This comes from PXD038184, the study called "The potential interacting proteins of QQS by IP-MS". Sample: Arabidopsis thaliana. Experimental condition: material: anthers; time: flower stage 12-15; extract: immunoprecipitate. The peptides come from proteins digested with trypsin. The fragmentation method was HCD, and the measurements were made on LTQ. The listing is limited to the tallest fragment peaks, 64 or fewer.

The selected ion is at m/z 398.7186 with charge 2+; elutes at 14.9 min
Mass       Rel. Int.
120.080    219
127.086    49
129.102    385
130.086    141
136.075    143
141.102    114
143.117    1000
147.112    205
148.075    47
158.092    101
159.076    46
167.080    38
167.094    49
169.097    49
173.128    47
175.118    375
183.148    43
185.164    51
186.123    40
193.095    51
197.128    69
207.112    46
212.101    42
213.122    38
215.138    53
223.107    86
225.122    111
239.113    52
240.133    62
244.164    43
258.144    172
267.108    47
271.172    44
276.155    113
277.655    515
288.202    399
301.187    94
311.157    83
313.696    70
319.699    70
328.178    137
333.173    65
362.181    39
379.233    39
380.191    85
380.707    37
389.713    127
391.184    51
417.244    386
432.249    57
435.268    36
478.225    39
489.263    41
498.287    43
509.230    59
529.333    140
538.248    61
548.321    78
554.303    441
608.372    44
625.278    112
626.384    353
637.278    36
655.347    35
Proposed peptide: unknown